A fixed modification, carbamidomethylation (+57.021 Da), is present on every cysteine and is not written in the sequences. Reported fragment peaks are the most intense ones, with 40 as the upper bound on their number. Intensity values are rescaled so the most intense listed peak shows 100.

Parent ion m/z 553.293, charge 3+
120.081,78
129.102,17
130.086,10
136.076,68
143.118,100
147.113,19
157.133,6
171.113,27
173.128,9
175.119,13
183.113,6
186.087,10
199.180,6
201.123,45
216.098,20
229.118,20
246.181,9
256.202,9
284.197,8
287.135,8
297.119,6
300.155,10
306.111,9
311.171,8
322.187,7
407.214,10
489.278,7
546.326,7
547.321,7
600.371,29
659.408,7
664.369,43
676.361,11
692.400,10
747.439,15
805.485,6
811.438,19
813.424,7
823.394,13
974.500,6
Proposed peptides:
#1 GILSQANYFGTM[Oxidation]LVK	almost certain
Modified residues: oxidation on M12; Molecular formula: C75H120N18O22S; Monoisotopic mass: 1656.8545 Da; Intensity explained: 79%; Bonds covered: 7 of 14; Protein: Phosphate acetyltransferase (pta, C7GFE6); Taxon: Roseburia intestinalis
Labelled peaks: 120.081 = imm. F, 129.102 = y1-H2O, 130.086 = y1-NH3, 136.076 = imm. Y, 143.118 = a2, 147.113 = y1, 171.113 = b2, 173.128 = internal-LS-CO, 183.113 = internal-LS-H2O, 186.087 = internal-AN, 201.123 = internal-LS, 216.098 = internal-SQ, 246.181 = y2, 256.202 = a3, 284.197 = b3, 287.135 = internal-SQA, 306.111 = internal-GTM[Oxidation], 489.278 = y4-NH3, 600.371 = y6-CH4SO, 664.369 = y6, 747.439 = y7-CH4SO, 811.438 = y7, 974.500 = y8

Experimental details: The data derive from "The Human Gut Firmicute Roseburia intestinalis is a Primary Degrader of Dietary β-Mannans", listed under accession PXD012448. Species sampled: Roseburia intestinalis L1-82. Sample details: strain: L1-82; genome: PRJNA30005; medium: YCFA with 0.5% glucose; time: mid-exponential phase. Peptides were generated by digestion with trypsin. Fragmentation by HCD; spectra measured on Q Exactive.